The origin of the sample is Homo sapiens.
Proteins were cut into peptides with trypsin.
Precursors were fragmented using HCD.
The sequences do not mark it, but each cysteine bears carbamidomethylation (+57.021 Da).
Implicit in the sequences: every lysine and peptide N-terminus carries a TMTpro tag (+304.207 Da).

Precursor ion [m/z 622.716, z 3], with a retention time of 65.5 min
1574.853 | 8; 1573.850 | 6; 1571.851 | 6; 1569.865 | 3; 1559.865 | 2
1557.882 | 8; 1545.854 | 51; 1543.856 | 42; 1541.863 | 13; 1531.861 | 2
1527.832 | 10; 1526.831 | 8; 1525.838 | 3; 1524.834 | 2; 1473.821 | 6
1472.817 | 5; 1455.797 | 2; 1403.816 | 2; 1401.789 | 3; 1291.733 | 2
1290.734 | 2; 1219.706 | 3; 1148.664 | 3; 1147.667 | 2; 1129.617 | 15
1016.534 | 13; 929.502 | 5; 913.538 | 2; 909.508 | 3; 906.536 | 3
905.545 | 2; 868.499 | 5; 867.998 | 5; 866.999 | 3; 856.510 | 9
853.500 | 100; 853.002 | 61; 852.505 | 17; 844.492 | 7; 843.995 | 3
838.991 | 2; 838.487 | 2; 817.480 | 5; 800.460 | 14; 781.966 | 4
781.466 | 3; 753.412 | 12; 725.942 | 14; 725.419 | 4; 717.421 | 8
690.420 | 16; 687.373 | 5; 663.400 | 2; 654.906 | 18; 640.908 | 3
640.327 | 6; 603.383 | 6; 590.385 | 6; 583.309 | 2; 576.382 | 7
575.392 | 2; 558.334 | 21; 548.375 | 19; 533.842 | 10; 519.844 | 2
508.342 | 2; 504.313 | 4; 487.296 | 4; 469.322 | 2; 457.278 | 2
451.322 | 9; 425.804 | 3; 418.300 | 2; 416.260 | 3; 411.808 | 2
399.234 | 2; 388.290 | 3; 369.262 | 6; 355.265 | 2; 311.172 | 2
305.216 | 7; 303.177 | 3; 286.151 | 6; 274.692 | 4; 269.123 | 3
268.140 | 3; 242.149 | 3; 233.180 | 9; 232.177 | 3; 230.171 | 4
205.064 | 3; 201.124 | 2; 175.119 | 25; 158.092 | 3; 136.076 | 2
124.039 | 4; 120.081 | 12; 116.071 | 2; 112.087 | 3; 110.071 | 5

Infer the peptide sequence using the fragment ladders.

Precursor m/z 622.716 at 3+ works out to 1865.126 Da neutral mass.

The y ions, taken from the C-terminus, build up from water plus a proton (19.018):
y1 175.119: +156.101 = R
y2 303.177: +128.058 = Q
y3 416.260: +113.083 = L/I
y4 487.296: +71.036 = A
y5 558.334: +71.038 = A
y6 687.373: +129.039 = E
y7 800.460: +113.087 = L/I
y8 929.502: +129.042 = E
y9 1016.534: +87.032 = S
y10 1129.617: +113.083 = L/I
From the last y ion to the whole peptide (MH+): 736.52 = K(+304.21) with the terminal +304.21

Calculated mass 1865.123 Da; matched peptide KLSELEAALQR. These steps cannot tell L from I.

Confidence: 0.99
Annotated peaks:
* 175.119 = y1
* 303.177 = y2
* 416.260 = y3
* 487.296 = y4
* 558.334 = y5
* 687.373 = y6
* 800.460 = y7
* 929.502 = y8
* 1016.534 = y9
* 1129.617 = y10
* 369.262 = b1^2
* 425.804 = b2^2
* 469.322 = b3^2
* 533.842 = b4^2
* 590.385 = b5^2
* 654.906 = b6^2
* 690.420 = b7^2
* 725.942 = b8^2
* 158.092 = y1-17
* 286.151 = y2-17
* 399.234 = y3-17
* 717.421 = b8-17^2
* 112.087 = immonium R-17
* 305.216 = intact tag